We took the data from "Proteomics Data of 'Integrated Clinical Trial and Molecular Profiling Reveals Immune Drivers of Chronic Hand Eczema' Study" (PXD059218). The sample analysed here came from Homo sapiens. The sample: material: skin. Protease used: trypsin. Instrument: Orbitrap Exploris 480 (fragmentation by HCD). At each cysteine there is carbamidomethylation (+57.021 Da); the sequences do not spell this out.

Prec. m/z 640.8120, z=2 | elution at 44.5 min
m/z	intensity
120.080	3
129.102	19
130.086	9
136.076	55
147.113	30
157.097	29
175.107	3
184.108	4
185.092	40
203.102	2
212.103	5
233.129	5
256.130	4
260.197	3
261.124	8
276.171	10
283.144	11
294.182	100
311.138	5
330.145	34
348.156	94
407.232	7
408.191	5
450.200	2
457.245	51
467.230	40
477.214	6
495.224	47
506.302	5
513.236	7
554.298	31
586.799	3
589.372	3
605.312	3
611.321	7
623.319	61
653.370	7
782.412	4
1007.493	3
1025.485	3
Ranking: {"T[Dehydrated]TAENEFVM[Oxidation]LK": 0.40, "TT[Dehydrated]AENEFVM[Oxidation]LK": 0.40, "TTAE[Dehydrated]NEFVM[Oxidation]LK": 0.10}
Measured neutral mass: 1279.609 Da
Fragment annotation for the leading candidate: y1 147.11, y2 260.20, y3 407.23, y4 506.30, y5 653.37, y6 782.41, b2 185.09, b3 256.13, y1-H2O 129.10, y1-NH3 130.09, y5-CH4SO 589.37, y8-H2O 1007.49, a2 157.10, immonium F 120.08